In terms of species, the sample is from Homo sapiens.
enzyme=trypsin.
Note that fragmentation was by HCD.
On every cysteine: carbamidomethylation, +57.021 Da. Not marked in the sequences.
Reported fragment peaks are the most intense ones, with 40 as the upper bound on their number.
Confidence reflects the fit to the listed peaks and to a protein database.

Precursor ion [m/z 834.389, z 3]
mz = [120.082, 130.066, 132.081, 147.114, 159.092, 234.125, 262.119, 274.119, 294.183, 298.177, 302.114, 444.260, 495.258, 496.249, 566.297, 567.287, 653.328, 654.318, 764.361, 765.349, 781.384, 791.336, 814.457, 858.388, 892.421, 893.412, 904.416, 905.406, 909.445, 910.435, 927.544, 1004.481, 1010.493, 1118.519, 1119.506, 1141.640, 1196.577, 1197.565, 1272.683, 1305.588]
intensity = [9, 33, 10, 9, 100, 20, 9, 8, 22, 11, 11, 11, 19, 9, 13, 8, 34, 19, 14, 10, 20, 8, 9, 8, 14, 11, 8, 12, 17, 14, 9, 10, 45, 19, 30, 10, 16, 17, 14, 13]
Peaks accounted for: 147.114 -> y1+ | 294.183 -> y2+ | 495.258 -> y4+ | 566.297 -> y5+ | 653.328 -> y6+ | 781.384 -> y7+ | 909.445 -> y8+ | 1010.493 -> y9+ | 1196.577 -> y10+ | 262.119 -> b2+ | 905.406 -> b8+ | 1004.481 -> b9+ | 1119.506 -> b10+ | 1305.588 -> b11+ | 764.361 -> y7-NH3+ | 892.421 -> y8-NH3+ | 904.416 -> y15-NH3++ | 234.125 -> a2+ | 274.119 -> internal-DW-CO | 302.114 -> internal-DW | 120.082 -> F immonium | 159.092 -> W immonium
Assignment: NFN[Deamidated]KDGDLVDWWTQQSASNFK, 85%; or N[Deamidated]FNKDGDLVDWWTQQSASNFK, 10%
Positional isomers that this scan does not fully resolve.
Calculated mass: 2500.1295 Da; Share of listed intensity explained: 66%; Bonds covered: 13 of 20; Protein's organism: Homo sapiens; Residues whose order the peaks leave open: N1-F2, N3-L8, S18-N19